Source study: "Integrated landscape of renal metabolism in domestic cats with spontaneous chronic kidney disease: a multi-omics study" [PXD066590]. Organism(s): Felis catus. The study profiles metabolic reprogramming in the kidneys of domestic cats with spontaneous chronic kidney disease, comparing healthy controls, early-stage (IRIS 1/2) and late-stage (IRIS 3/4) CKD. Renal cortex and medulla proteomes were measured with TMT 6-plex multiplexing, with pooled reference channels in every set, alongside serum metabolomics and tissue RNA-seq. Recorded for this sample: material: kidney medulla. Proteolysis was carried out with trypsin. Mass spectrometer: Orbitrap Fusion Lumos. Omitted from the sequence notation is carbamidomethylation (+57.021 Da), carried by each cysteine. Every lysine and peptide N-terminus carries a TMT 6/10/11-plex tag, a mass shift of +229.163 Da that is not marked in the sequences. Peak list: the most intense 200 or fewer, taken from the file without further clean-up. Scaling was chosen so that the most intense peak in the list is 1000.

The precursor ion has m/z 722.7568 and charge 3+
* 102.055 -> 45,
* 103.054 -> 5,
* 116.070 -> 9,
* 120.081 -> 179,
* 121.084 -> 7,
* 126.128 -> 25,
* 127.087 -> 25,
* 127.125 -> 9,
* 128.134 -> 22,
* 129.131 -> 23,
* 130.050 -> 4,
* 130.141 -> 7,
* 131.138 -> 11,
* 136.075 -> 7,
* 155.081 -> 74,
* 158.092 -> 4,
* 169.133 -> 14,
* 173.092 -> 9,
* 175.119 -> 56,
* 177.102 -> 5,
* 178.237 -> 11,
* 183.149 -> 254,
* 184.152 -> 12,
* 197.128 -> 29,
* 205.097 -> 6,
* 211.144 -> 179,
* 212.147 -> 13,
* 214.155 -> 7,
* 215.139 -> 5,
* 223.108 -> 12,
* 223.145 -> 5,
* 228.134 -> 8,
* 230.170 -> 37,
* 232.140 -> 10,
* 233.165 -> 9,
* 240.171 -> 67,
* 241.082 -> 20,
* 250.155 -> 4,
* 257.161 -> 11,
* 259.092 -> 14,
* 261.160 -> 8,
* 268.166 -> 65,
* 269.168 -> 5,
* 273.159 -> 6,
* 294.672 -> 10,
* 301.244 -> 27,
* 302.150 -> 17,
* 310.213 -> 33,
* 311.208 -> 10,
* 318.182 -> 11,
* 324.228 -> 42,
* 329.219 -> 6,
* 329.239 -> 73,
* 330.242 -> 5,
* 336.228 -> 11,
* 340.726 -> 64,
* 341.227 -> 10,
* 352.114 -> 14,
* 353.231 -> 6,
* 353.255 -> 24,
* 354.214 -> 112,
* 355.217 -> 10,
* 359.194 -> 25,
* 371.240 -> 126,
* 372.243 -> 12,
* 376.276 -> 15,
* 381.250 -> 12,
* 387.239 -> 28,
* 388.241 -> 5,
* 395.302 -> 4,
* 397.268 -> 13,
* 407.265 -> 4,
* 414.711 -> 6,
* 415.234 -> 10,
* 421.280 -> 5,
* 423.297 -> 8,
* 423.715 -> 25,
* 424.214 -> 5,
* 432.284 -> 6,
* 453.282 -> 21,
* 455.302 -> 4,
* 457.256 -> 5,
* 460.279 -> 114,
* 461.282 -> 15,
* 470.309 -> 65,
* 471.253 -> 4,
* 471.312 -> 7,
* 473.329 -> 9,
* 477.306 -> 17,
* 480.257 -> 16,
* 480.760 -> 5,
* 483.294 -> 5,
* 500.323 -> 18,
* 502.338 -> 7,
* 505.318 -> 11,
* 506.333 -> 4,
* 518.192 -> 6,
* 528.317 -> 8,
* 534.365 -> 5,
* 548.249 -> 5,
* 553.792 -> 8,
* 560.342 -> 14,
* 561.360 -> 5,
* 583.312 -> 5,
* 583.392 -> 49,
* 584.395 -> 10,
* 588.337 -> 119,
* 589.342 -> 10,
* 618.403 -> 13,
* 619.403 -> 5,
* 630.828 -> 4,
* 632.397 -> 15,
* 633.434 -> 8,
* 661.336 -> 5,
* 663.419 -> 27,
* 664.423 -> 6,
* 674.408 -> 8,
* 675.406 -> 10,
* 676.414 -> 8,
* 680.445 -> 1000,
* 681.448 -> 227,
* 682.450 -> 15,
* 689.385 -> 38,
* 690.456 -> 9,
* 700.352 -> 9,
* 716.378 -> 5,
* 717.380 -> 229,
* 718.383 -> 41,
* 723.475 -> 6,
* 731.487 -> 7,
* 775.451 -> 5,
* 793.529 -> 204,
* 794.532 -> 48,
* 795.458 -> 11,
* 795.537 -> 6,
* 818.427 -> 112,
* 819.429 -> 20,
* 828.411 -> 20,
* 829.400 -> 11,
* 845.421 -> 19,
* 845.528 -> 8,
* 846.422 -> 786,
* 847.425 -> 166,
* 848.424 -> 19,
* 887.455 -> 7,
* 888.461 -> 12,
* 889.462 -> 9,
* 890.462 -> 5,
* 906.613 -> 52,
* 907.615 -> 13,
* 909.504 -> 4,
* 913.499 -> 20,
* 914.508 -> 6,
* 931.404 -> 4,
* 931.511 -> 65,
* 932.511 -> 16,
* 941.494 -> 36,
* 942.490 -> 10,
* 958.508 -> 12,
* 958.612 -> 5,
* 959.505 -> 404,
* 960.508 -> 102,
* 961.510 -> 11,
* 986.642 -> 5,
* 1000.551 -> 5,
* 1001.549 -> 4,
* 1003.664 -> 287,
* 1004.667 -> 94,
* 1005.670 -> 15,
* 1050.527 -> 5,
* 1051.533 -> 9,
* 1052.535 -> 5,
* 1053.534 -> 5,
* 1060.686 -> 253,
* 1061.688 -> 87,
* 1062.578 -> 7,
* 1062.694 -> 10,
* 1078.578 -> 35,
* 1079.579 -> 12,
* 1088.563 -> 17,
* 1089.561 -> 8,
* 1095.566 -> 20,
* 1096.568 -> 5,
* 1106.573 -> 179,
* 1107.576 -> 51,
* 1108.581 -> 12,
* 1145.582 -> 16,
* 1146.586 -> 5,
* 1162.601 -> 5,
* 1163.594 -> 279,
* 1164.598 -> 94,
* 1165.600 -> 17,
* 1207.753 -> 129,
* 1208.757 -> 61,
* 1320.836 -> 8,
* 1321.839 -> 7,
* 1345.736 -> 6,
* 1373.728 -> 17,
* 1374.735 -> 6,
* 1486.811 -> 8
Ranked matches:
1) VMQEEIFGPILPIVPVR (99%)
Modified residues: only the fixed ones
Elemental formula: C99[13C]4H169N22[15N]O25S
Precursor error: +0.0 ppm
Bonds covered: 15 of 16
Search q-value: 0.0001
Protein: Aldehyde dehydrogenase (ALDH3A2, A0ABI7XY13)
Protein positions: 327-343
Species: Felis catus
Neutral mass: 2165.249 Da
Peak labels: 102.055: immonium E | 120.081: immonium F | 121.084: immonium F iso1 | 126.128: tag reporter | 127.087: int(GP-CO) | 127.125: tag reporter | 128.134: tag reporter | 129.131: tag reporter | 130.141: tag reporter | 131.138: tag reporter | 155.081: int(GP) | 158.092: y1-NH3 | 169.133: int(VP-CO) | 175.119: y1 | 177.102: int(FG-CO) | 183.149: int(PI-CO) | 184.152: int(PI-CO) iso1 | 197.128: int(VP) | 205.097: int(FG) | 211.144: int(PI) | 212.147: int(PI) iso1 | 230.170: whole tag | 233.165: int(IF-CO) | 241.082: int(EE-H2O) | 257.161: y2-NH3 | 259.092: int(EE) | 261.160: int(IF) | 268.166: int(GPI) | 269.168: int(GPI) iso1 | 301.244: a1 | 302.150: int(FGP) | 310.213: int(PIV) | 318.182: int(IFG) | 324.228: int(PIL) | 329.239: b1 | 330.242: b1 iso1 | 340.726: y6 2+ | 341.227: y6 2+ iso1 | 353.231: y3-H2O | 354.214: y3-NH3 | 355.217: y3-NH3 iso1 | 371.240: y3 | 372.243: y3 iso1 | 381.250: int(GPIL) | 397.268: y7 2+ | 407.265: int(PIVP) | 415.234: int(IFGP) | 421.280: int(PILP) | 423.297: int(LPIV) | 432.284: a2 | 453.282: y4-NH3 | 460.279: b2 | 461.282: b2 iso1 | 470.309: y4 | 471.312: y4 iso1 | 502.338: y9 2+ | 506.333: int(PIVPV) | 518.192: int(MQEE) | 534.365: int(PILPI) | 560.342: a3 | 583.392: y5 | 584.395: y5 iso1 | 588.337: b3 | 589.342: b3 iso1 | 633.434: int(PILPIV) | 663.419: y6-NH3 | 664.423: y6-NH3 iso1 | 680.445: y6 | 681.448: y6 iso1 | 682.450: y6 iso2 | 689.385: a4 | 700.352: b4-NH3 | 717.380: b4 | 718.383: b4 iso1 | 793.529: y7 | 794.532: y7 iso1 | 795.537: y7 iso2 | 818.427: a5 | 819.429: a5 iso1 | 828.411: b5-H2O | 829.400: b5-NH3 | 846.422: b5 | 847.425: b5 iso1 | 848.424: b5 iso2 | 906.613: y8 | 907.615: y8 iso1 | 931.511: a6 | 932.511: a6 iso1 | 941.494: b6-H2O | 942.490: b6-H2O iso1 | 959.505: b6 | 960.508: b6 iso1 | 961.510: b6 iso2 | 986.642: y9-NH3 | 1003.664: y9 | 1004.667: y9 iso1 | 1005.670: y9 iso2 | 1060.686: y10 | 1061.688: y10 iso1 | 1062.694: y10 iso2 | 1078.578: a7 | 1079.579: a7 iso1 | 1088.563: b7-H2O | 1089.561: b7-H2O iso1 | 1106.573: b7 | 1107.576: b7 iso1 | 1108.581: b7 iso2 | 1145.582: b8-H2O | 1146.586: b8-H2O iso1 | 1163.594: b8 | 1164.598: b8 iso1 | 1165.600: b8 iso2 | 1207.753: y11 | 1208.757: y11 iso1 | 1320.836: y12 | 1321.839: y12 iso1 | 1345.736: a10 | 1373.728: b10 | 1374.735: b10 iso1 | 1486.811: b11